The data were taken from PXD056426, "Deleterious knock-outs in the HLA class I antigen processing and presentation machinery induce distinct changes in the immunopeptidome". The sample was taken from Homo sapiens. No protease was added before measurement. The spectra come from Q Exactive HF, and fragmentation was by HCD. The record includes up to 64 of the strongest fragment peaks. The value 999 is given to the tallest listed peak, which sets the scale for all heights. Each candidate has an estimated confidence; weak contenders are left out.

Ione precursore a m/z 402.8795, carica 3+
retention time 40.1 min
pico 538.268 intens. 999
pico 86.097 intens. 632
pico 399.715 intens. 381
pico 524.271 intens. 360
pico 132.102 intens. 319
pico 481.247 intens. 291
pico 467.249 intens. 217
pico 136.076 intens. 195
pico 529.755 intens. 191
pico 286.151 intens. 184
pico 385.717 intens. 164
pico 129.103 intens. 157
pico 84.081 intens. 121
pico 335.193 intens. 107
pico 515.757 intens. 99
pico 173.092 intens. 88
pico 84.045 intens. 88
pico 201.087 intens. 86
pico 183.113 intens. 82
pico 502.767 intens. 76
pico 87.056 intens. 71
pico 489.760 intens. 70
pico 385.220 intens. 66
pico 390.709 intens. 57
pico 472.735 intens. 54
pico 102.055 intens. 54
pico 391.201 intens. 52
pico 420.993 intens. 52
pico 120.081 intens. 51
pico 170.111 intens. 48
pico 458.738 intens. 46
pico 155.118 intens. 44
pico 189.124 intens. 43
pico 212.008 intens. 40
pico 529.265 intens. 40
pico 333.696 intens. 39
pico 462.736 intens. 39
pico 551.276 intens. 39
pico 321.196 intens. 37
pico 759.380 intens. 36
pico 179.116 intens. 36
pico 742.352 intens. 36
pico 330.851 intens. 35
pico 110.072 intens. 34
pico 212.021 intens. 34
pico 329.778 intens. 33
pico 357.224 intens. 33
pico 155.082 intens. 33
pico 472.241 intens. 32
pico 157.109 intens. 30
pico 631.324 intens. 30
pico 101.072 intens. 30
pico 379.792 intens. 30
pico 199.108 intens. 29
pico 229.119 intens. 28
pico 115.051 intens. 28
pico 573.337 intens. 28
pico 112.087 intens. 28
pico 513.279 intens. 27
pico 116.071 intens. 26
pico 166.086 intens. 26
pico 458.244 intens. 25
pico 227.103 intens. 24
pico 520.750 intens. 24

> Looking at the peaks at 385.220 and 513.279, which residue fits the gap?
The two peaks differ by 128.059; this matches glutamine (Q), residue mass 128.059.

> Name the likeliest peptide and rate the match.
1) REVQREYNL, 99%

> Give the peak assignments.
538.268 b(8)²⁺ | 86.097 Imm-L/I | 399.715 b(6)²⁺ | 132.102 y(1) | 481.247 b(7)²⁺ | 136.076 Imm-Y | 529.755 b(8)-NH3²⁺ | 286.151 b(2) | 335.193 b(5)²⁺ | 84.045 Imm-E-H2O | 87.056 Imm-N | 385.220 b(3) | 390.709 b(6)-H2O²⁺ | 472.735 b(7)-NH3²⁺ | 102.055 Imm-E | 391.201 b(6)-NH3²⁺ | 529.265 b(8)-H2O²⁺ | 357.224 a(3) | 472.241 b(7)-H2O²⁺ | 101.072 Imm-Q | 229.119 y(2)-NH3 | 112.087 Imm-R-NH3 | 513.279 b(4)